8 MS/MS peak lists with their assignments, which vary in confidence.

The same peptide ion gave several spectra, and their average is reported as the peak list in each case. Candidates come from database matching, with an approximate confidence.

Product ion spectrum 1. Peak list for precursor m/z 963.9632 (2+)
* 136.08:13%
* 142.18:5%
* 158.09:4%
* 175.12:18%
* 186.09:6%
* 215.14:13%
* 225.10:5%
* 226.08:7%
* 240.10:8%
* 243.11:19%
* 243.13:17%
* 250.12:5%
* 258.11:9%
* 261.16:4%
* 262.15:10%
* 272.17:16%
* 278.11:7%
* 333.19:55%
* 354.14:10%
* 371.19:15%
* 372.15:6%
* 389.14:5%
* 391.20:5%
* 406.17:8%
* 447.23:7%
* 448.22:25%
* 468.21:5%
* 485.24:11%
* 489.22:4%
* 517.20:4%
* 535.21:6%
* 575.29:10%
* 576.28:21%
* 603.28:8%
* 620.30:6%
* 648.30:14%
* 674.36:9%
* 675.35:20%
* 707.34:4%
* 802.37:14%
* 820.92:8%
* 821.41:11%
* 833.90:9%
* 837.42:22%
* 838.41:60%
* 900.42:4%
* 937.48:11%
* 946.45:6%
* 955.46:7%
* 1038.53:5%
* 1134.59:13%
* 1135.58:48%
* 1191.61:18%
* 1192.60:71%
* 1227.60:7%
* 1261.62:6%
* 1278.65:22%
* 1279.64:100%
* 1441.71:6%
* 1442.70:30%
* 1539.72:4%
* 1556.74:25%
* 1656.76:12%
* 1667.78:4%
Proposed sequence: IEQNYSGPTVYVQN[+0.9840]ASR
Confidence: firm
Runners-up: none close
Chemical formula: C83H127N23O30 | Matched intensity: 75% | Bonds covered: 15 of 16 | Taxon: Escherichia coli | Stretches of unproven order: I1-E2
Peaks accounted for:
136.08 imm. Y
158.09 y1-NH3
175.12 y1
215.14 a2
240.10 internal EQ-H2O
243.11 internal QN
243.13 b2
250.12 internal NY-CO
258.11 internal EQ
262.15 y2
278.11 internal NY
333.19 y3
354.14 internal EQN-H2O
371.19 b3
372.15 internal EQN
391.20 internal YVQ
406.17 internal QNY
448.22 y4
468.21 b4-NH3
485.24 b4
535.21 internal EQNY
576.28 y5
620.30 a5
648.30 b5
675.35 y6
833.90 y15-H2O^2
838.41 y7
937.48 y8
955.46 parent-NH3^2
1038.53 y9
1135.58 y10
1192.60 y11
1261.62 y12-H2O
1279.64 y12
1442.70 y13
1539.72 y14-NH3
1556.74 y14
1667.78 y15-NH3

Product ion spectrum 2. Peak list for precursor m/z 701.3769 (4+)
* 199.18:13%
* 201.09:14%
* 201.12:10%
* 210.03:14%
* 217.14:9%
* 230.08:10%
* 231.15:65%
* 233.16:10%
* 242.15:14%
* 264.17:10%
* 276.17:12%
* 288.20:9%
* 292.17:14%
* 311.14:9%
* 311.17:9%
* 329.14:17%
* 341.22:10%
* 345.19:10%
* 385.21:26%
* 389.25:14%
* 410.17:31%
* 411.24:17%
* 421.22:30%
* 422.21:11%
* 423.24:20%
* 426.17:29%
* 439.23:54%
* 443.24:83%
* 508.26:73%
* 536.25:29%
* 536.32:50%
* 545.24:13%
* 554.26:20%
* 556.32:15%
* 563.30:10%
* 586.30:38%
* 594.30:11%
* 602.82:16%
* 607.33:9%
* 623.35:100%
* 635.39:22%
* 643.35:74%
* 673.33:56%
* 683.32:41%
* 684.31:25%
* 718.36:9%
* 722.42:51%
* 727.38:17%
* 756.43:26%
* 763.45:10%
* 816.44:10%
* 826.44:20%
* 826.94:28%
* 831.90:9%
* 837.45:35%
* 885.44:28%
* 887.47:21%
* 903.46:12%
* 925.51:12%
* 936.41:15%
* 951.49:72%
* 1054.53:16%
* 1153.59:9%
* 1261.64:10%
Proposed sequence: IRQNASGVVTGLTIDTGNNQQVLFTR
Confidence: good
Runners-up: none close
Chemical formula: C119H200N38O40 | Matched intensity: 11% | Bonds covered: 9 of 25 | Taxon: Escherichia coli | Stretches of unproven order: I1-A5, S6-G7, T10-Q20, T25-R26
Peaks accounted for:
276.17 y2
292.17 b5^2
423.24 y3
536.32 y4
635.39 y5
727.38 b7
763.45 y6
826.44 b8
925.51 b9

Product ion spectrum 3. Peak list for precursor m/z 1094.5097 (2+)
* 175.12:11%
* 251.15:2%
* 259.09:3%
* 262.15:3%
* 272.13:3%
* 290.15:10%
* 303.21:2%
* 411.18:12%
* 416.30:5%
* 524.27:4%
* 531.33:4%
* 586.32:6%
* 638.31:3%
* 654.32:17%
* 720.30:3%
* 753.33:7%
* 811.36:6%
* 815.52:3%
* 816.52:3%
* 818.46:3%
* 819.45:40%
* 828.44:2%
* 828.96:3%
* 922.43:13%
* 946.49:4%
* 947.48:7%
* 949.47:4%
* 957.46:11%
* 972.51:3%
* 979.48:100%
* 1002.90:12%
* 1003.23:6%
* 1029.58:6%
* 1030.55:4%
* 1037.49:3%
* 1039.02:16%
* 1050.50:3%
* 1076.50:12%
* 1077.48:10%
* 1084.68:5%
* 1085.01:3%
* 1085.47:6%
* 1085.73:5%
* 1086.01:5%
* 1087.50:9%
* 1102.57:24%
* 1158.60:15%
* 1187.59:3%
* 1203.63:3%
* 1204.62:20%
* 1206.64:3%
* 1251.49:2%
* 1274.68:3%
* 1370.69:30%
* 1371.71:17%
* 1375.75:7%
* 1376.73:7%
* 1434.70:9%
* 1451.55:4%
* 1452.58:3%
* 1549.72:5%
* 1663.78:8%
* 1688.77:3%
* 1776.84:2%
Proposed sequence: IC[+57.0215]HLN[+0.9840]N[+0.9840]C[+57.0215]ATGVATQDDKLR
Confidence: firm
Runners-up: none close
Chemical formula: C88H146N28O33S2 | Matched intensity: 16% | Bonds covered: 11 of 18 | Taxon: Escherichia coli | Stretches of unproven order: I1-H3, G10-V11, A12-D15, K17-L18
Peaks accounted for:
175.12 y1
411.18 b3
416.30 y3
524.27 b4
531.33 y4
946.49 y8
1086.01 parent-NH3^2
1102.57 y10
1203.63 y11
1274.68 y12
1434.70 y13
1549.72 y14

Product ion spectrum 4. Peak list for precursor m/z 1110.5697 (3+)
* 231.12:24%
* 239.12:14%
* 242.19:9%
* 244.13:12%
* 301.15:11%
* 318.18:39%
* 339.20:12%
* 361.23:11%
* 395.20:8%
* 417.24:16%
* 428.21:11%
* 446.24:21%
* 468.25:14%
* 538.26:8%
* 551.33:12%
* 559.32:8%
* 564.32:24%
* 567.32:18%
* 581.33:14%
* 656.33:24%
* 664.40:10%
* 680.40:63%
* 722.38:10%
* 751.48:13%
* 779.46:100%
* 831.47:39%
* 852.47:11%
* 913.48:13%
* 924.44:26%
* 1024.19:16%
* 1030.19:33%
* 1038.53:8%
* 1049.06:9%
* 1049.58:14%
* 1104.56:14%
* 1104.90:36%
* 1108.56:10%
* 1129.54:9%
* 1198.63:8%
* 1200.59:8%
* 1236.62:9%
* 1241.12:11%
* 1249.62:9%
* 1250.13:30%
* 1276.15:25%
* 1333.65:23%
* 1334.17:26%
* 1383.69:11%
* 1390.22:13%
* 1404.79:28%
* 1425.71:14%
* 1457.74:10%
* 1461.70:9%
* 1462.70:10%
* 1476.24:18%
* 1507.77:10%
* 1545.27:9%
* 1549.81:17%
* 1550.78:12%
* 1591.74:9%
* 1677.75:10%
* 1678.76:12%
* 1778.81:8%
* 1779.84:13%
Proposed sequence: IKHTAIDGGTFQN[+0.9840]EITDRNVMGVPAVFVNGK
Confidence: tentative
Runners-up: IKHTAIDGGTFQNEITDRN[+0.9840]VMGVPAVFVNGK (speculative)
Taxon: Escherichia coli
Peaks accounted for (first sequence):
239.12 internal HT
242.19 b2
301.15 y3-NH3
318.18 y3
361.23 b3-H2O
417.24 y4
551.33 b5
564.32 y5
664.40 b6
779.46 b7
831.47 y8
852.47 y16^2
1030.19 y29^3
1104.56 parent-H2O^3
1104.90 parent-NH3^3
1200.59 b22^2
1241.12 b23-H2O^2
1250.13 b23^2
1276.15 y24^2
1333.65 y25^2
1334.17 b25^2
1383.69 b26^2
1390.22 y26^2
1425.71 y27^2
1476.24 y28^2

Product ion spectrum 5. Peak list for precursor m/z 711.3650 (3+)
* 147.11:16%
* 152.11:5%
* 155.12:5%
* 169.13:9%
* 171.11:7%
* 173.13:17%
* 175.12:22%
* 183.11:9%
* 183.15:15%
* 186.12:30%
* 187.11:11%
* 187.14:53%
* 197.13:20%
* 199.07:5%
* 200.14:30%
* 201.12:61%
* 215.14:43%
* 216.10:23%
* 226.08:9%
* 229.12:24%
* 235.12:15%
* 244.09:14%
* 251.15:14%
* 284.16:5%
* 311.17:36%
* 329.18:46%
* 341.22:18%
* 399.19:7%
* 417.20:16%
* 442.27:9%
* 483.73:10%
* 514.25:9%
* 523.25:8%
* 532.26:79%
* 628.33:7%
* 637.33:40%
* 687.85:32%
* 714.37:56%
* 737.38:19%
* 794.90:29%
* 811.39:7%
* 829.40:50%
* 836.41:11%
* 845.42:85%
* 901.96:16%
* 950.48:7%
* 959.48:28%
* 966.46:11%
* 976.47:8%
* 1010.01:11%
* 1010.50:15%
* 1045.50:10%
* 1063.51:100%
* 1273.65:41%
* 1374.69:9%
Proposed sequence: ITN[+0.9840]ITDVTPIPHN[+0.9840]GC[+57.0215]RPPK
Confidence: firm
Runners-up: none close
Chemical formula: C92H150N26O30S | Matched intensity: 77% | Bonds covered: 15 of 18 | Taxon: Escherichia coli | Stretches of unproven order: P9-I10, C15-R16
Peaks accounted for:
147.11 y1
171.11 y3^2
173.13 internal VT-CO
183.11 internal VT-H2O
187.14 a2
197.13 b2-H2O
201.12 internal VT
215.14 b2
229.12 internal N[+0.9840]I
235.12 internal PH
329.18 y5^2
341.22 y3
417.20 internal TDVT
483.73 y8^2
532.26 y9^2
637.33 y11^2
687.85 y12^2
714.37 y6
737.38 y13^2
794.90 y14^2
829.40 y7
836.41 y15-H2O^2
845.42 y15^2
901.96 y16^2
950.48 y17-H2O^2
959.48 y17^2
966.46 y8
1010.01 y18^2
1010.50 y18^2+i
1063.51 y9
1273.65 y11
1374.69 y12

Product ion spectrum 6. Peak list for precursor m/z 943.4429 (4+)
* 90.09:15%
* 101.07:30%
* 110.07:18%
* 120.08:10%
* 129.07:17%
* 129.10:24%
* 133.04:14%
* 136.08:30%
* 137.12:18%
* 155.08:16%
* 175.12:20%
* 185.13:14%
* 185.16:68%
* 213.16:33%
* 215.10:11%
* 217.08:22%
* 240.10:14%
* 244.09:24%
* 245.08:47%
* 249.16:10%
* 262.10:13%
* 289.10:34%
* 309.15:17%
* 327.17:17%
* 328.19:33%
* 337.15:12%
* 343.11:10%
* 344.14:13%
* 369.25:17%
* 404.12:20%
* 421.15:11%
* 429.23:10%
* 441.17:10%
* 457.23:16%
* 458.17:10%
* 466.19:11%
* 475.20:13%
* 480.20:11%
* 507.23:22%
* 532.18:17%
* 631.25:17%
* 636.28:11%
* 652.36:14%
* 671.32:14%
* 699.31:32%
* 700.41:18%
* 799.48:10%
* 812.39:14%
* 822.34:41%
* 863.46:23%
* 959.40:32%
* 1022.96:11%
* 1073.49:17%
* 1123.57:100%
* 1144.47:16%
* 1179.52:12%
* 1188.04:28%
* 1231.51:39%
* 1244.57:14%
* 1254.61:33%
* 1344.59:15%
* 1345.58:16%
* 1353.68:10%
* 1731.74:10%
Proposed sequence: IVDEQPGAECQLIGTATGKQSNWLSGQHGEEGGSMR
Confidence: good
Runners-up: none close
Chemical formula: C156H248N48O57S2 | Matched intensity: 43% | Bonds covered: 16 of 35 | Taxon: Escherichia coli | Stretches of unproven order: I1-V2, Q5-L12, G14-A16, G18-Q20, S21-W23, G26-Q27, G29-E30, G32-M35
Peaks accounted for:
101.07 imm. Q
110.07 imm. H
175.12 y1
185.16 a2
213.16 b2
244.09 internal EGG
328.19 b3
344.14 internal VDE
429.23 a4
457.23 b4
458.17 internal PGAEC
480.20 y9^2
507.23 y5
636.28 y6
822.34 y8
959.40 y9
1022.96 y19^2
1073.49 y20^2
1144.47 y11
1179.52 y23-NH3^2
1188.04 y23^2
1231.51 y12
1244.57 y24^2
1344.59 y13
1345.58 y13+i
1731.74 y16

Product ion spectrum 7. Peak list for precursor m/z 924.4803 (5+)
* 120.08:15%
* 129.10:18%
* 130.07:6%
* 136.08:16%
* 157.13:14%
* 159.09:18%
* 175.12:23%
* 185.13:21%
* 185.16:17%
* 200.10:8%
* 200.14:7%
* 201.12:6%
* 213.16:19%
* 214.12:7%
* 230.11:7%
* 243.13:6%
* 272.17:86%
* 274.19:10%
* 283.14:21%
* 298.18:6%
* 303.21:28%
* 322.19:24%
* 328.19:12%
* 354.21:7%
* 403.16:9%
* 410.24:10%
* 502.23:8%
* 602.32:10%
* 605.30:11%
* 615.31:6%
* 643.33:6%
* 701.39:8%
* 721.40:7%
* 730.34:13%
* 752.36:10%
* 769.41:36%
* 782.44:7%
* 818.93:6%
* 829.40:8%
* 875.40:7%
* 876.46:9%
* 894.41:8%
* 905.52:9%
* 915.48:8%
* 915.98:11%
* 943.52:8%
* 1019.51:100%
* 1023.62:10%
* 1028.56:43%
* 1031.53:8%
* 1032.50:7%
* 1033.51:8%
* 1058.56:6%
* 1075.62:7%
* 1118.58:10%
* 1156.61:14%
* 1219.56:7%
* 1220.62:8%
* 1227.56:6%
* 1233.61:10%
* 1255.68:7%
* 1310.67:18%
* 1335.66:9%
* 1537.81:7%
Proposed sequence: IASPESQQIHVWN[+0.9840]LNHEGALTLTQVVDVPGQVQPMVVSPDKR
Confidence: tentative
Runners-up: IASPESQQIHVWNLN[+0.9840]HEGALTLTQVVDVPGQVQPMVVSPDKR (tentative)
Taxon: Escherichia coli
Peaks accounted for (first sequence):
157.13 a2
159.09 imm. W
175.12 y1
185.13 b2
283.14 internal PGQ
303.21 y2
602.32 y5
701.39 y6
769.41 y14^2
782.44 y7-H2O
818.93 y15^2
876.46 y16^2
1028.56 y9
1156.61 y10
1220.62 b22^2
1255.68 y11
1537.81 y14

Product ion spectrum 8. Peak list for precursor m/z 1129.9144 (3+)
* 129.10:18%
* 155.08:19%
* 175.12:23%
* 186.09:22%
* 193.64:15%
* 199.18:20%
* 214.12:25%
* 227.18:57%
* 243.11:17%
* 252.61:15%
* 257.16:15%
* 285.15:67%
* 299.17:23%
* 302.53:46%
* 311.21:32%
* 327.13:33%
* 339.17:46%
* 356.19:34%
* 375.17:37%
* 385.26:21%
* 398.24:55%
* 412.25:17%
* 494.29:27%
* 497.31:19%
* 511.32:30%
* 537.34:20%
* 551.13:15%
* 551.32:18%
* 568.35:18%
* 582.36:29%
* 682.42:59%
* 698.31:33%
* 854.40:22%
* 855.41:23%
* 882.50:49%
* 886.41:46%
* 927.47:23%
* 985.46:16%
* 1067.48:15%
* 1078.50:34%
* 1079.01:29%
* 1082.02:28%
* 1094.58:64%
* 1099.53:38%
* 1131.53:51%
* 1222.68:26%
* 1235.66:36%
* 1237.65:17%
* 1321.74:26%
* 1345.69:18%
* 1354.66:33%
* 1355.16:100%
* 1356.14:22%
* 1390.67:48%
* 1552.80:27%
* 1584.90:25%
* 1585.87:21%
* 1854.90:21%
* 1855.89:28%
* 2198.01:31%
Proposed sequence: ILVNAVAPGAIATPMN[+0.9840]GMDGGDVKPDAEPSIPLR
Confidence: good
Runners-up: none close
Chemical formula: C147H243N39O48S2 | Matched intensity: 32% | Bonds covered: 10 of 33 | Stretches of unproven order: V3-A5, V6-N16, G17-D22, P25-D26, A27-E28, P29-I31, P32-L33
Peaks accounted for:
175.12 y1
199.18 a2
227.18 b2
285.15 internal VNA
356.19 internal NAVA
385.26 y3
398.24 internal LVNA
494.29 b5-NH3
511.32 b5
568.35 y5-NH3
682.42 y6
882.50 y8
927.47 y18^2
1094.58 y10
1222.68 y11
1321.74 y12

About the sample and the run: Origin (species): Escherichia coli. The method of fragmentation was HCD.